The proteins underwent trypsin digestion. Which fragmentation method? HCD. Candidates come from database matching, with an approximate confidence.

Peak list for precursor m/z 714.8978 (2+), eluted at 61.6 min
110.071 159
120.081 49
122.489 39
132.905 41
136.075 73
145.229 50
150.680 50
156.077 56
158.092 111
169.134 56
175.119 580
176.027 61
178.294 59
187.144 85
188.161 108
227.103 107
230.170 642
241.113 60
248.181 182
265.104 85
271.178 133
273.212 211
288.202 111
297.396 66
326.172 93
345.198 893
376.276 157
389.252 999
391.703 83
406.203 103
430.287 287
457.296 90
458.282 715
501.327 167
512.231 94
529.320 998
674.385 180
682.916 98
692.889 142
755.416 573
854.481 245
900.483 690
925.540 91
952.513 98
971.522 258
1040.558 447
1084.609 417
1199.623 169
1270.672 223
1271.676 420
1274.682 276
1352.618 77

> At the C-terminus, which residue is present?
It is arginine (R).

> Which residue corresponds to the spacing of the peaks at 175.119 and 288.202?
A residue mass of 113.084, that of leucine or isoleucine (L/I), matches the observed gap of 113.083.

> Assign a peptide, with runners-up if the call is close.
[+229.1629]-DLAPEVADTLR
Estimated probability: 0.99

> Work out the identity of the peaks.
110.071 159 ?
120.081 49 ?
122.489 39 ?
132.905 41 ?
136.075 73 ?
145.229 50 ?
150.680 50 ?
156.077 56 ?
158.092 111 y1-NH3
169.134 56 ?
175.119 580 y1
176.027 61 ?
178.294 59 ?
187.144 85 ?
188.161 108 ?
227.103 107 int(PE)
230.170 642 cleaved tag
241.113 60 ?
248.181 182 ?
265.104 85 ?
271.178 133 y2-NH3
273.212 211 ?
288.202 111 y2
297.396 66 ?
326.172 93 int(PEV)
345.198 893 b1
376.276 157 ?
389.252 999 y3
391.703 83 ?
406.203 103 ?
430.287 287 a2
457.296 90 ?
458.282 715 b2
501.327 167 a3
512.231 94 ?
529.320 998 b3
674.385 180 y6
682.916 98 ?
692.889 142 ?
755.416 573 b5
854.481 245 b6
900.483 690 y8
925.540 91 ?
952.513 98 ?
971.522 258 y9
1040.558 447 b8
1084.609 417 y10
1199.623 169 ?
1270.672 223 ?
1271.676 420 ?
1274.682 276 ?
1352.618 77 ?

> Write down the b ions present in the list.
b1, b2, b3, b5, b6 and b8.

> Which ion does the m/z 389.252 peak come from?
Ion y3 is the peak at m/z 389.252: the last 3 residues (TLR), charge 1+.